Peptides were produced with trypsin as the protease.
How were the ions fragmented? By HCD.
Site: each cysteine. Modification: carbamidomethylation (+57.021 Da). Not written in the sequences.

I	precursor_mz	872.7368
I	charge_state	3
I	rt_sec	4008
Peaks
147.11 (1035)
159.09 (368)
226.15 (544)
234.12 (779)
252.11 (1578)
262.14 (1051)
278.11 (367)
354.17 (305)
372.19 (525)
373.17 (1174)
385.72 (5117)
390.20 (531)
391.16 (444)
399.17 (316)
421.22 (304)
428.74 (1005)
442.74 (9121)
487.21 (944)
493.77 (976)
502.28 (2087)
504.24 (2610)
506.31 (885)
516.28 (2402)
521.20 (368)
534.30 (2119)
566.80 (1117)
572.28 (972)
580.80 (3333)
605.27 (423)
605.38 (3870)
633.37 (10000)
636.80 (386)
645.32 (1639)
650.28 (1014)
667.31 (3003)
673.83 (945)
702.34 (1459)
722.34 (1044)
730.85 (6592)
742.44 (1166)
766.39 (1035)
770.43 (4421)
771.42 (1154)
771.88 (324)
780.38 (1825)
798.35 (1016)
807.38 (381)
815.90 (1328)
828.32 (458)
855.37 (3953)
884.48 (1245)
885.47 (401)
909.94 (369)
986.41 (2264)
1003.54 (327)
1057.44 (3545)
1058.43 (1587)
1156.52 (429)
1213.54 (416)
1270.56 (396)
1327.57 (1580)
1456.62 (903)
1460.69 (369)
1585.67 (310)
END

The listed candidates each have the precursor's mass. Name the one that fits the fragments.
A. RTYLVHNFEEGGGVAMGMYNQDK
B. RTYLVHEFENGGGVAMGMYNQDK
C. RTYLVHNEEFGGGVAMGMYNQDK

RTYLVHNFEEGGGVAMGMYNQDK (A). In terms of matched b and y ions, the counts are 32 for A, 26 for B and 28 for C.

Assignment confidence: very high
Ions assigned:
147.11	y1
252.11	internal-HN
262.14	y2
278.11	internal-YN
372.19	y3-H2O
373.17	y3-NH3
385.72	b6++
390.20	y3
421.22	b3
442.74	b7++
487.21	y4-NH3
504.24	y4
506.31	a4
516.28	b8++
521.20	internal-YNQD
534.30	b4
572.28	b9-NH3++
580.80	b9++
605.38	a5
633.37	b5
636.80	b10-NH3++
645.32	b10++
650.28	y5-NH3
667.31	y5
673.83	b11++
702.34	b12++
722.34	b13-NH3++
730.85	b13++
742.44	a6
770.43	b6
780.38	b14++
798.35	y6
815.90	b15++
855.37	y7
884.48	b7
909.94	b17++
986.41	y8
1057.44	y9
1156.52	y10
1213.54	y11
1270.56	y12
1327.57	y13
1456.62	y14
1460.69	b13
1585.67	y15